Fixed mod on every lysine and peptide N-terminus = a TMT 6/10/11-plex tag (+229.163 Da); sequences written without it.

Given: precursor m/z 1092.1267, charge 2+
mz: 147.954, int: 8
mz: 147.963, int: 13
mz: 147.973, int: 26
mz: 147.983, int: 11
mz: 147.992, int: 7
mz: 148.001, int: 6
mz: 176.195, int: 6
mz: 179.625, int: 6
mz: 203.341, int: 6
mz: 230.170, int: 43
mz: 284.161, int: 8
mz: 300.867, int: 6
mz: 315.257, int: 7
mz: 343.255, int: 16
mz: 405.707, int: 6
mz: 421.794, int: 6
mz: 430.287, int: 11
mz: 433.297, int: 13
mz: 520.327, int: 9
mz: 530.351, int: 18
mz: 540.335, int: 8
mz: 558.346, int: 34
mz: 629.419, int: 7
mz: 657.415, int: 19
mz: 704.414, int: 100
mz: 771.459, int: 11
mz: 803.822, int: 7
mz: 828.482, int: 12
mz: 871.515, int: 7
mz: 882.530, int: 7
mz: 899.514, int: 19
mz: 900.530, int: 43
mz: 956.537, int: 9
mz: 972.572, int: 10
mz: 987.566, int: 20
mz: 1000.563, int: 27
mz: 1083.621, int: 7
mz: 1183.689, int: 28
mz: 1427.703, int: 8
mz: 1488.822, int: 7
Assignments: 433.297 is y2 +GK | 520.327 is y3 +S | 704.414 is y5 +PS | 900.530 is y7 +PV | 987.566 is y8 +S | 1183.689 is y10 +PV | 343.255 is b1 +L | 430.287 is b2 +S | 558.346 is b3 +Q | 657.415 is b4 +V | 771.459 is b5 +N | 828.482 is b6 +G | 899.514 is b7 +A | 1000.563 is b8 +T | 882.530 is y7-H2O | 540.335 is b3-H2O | 315.257 is a1 | 530.351 is a3 | 629.419 is a4 | 871.515 is a7 | 972.572 is a8 | 1083.621 is prec-NH3^2+ | 284.161 is PVS internal | 230.170 is tag ion
First choice: LSQVNGATPVSPVPSSGK 99%
Elemental formula: C90[13C]8H165N23[15N]2O30 | Error: +1.2 ppm | Share of listed intensity explained: 78% | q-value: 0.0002 | From protein: MYB binding protein 1a (MYBBP1A, A0A8C0RN57) | Protein positions: 1258-1275 | Taxon: Canis lupus | Observed mass: 2182.239 Da

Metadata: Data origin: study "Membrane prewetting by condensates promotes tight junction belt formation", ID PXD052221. Sample from Canis lupus familiaris. Recorded for this sample: strain: MDCK-II. The digesting enzyme was trypsin. The measurements were made on Orbitrap Fusion Lumos.